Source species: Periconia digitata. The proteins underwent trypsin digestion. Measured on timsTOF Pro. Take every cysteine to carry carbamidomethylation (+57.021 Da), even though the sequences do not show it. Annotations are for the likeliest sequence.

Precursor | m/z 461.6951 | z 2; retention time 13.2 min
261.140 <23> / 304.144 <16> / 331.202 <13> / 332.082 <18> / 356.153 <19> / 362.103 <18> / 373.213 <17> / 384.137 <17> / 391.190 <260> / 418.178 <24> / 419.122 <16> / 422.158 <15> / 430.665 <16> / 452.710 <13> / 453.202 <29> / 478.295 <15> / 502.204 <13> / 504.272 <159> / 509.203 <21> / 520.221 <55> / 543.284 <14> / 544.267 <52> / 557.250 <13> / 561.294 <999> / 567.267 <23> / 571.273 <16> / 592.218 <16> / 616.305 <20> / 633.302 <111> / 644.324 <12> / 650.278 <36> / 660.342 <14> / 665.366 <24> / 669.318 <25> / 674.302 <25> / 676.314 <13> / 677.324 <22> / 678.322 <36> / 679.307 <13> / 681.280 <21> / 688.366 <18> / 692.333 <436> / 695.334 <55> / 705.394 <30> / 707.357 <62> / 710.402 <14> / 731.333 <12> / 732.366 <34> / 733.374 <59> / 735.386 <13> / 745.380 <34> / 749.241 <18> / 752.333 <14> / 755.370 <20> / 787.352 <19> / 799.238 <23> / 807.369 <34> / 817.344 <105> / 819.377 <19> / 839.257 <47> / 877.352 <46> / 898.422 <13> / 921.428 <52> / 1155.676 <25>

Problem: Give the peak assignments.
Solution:
  561.29 y5
  692.33 y6
  391.19 y3
  504.27 y4
  544.27 y5-17
  807.37 y7
  362.10 b3
  419.12 b4
  543.28 y5-18

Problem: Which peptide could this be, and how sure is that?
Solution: DDMGISER
How sure: near certain

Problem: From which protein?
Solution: DUF221-domain-containing protein (PDIGIT_LOCUS15514, A0A9W4UUW8), residues 816 to 823.